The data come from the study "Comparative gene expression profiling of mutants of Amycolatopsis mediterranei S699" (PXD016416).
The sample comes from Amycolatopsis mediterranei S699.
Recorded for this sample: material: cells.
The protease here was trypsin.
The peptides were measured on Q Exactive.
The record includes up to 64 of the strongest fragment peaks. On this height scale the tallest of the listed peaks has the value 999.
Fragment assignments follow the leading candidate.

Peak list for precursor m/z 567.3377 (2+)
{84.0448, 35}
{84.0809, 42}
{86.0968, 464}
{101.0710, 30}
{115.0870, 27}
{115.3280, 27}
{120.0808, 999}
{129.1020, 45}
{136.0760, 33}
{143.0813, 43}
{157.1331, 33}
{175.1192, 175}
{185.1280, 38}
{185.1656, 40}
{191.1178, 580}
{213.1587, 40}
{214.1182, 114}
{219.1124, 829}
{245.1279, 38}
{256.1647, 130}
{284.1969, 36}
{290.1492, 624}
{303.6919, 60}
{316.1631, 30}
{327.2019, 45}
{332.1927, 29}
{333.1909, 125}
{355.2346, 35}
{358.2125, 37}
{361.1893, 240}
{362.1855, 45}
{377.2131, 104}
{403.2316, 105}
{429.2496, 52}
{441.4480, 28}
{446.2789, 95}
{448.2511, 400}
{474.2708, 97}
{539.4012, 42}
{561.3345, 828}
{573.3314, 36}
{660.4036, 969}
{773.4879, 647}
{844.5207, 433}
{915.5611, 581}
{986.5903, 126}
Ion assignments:
- imm(L/I), 86.10
- internal AA-CO, 115.09
- imm(F), 120.08
- internal AA, 143.08
- internal AL-CO, 157.13
- y1, 175.12
- internal AL, 185.13
- internal LV-CO, 185.17
- a2, 191.12
- internal LV, 213.16
- internal AAA, 214.12
- b2, 219.11
- internal AAL, 256.16
- internal ALV, 284.20
- b3, 290.15
- internal AAAL, 327.20
- a4, 333.19
- internal AALV, 355.23
- b4, 361.19
- y3, 377.21
- a5, 446.28
- y4, 448.25
- b5, 474.27
- y5, 561.33
- y6, 660.40
- y7, 773.49
- y8, 844.52
- y9, 915.56
- y10, 986.59
Candidates, best first: {"FAAALVLATTR": "99%"}
Modifications: none
Formula: C52H88N14O14
Calculated mass: 1132.6604 Da
Error: +0.4 ppm
Matched intensity: 93%
Bond coverage: 9 of 10
Source protein: YbaK-like protein (RAM_02205, A0A9R0NQT9)
Residues: 80-90
Measured neutral mass: 1132.661 Da
Order not fixed by the main ion series: none